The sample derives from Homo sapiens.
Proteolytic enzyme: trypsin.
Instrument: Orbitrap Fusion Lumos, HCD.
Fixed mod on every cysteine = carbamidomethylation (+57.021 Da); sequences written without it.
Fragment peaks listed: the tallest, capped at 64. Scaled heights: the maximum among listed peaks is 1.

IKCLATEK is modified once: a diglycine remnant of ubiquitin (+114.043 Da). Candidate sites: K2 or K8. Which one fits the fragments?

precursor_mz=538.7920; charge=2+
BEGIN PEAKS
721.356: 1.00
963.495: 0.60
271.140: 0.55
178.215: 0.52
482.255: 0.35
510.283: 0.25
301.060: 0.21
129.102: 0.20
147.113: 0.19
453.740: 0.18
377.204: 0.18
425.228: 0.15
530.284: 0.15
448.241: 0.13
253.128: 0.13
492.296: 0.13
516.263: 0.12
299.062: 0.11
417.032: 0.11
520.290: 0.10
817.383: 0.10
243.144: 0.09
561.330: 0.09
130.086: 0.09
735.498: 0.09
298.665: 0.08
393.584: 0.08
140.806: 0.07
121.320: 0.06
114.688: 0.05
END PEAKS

Supporting ion data: y1 at 147.113, y3 at 377.204 and y6 at 721.356. Fit: K2, not K8. The peptide is IK[GG]CLATEK; the site is K2.

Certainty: near certain
Peak assignments:
129.102 y1-H2O
130.086 y1-NH3
147.113 y1
377.204 y3
448.241 y4
482.255 y7^2
516.263 b3
530.284 p-NH3^2
561.330 y5
721.356 y6
963.495 y7